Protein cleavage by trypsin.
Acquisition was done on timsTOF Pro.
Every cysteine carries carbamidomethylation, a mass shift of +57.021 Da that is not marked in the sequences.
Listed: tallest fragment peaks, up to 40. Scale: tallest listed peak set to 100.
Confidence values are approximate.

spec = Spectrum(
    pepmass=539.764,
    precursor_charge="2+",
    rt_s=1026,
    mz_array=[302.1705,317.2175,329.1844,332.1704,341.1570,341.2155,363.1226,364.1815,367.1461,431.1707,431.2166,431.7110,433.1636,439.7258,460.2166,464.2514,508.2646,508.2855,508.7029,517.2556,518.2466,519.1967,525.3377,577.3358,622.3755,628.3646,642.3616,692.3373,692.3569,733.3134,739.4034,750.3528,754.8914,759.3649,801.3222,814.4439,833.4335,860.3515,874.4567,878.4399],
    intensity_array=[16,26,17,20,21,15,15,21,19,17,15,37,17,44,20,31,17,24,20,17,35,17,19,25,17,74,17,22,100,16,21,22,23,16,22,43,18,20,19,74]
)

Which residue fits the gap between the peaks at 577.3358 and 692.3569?
Observed 115.0211, residue mass 115.0269, matched to aspartate (D).

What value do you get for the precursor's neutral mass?
Subtract 1.00728 from the m/z and multiply the result by 2: 1077.513 Da.

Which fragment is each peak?
317.2175: y3
439.7258: y7++
464.2514: y4
577.3358: y5
628.3646: y6-CH4SO
692.3569: y6
801.3222: b7-H2O
814.4439: y7-CH4SO
878.4399: y7

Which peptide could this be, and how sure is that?
EAWDLM(ox)GIK
P(correct): 99%
Next best: nothing close

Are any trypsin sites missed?
None were missed.

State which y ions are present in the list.
y3, y4, y5, y6 and y7.

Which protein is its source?
NADH-quinone oxidoreductase subunit C (nuoC, B2UPT7), residues 117 to 125.

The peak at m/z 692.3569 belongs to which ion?
Peak m/z 692.3569 -> y6: the last 6 residues (DLMGIK), charge 1+.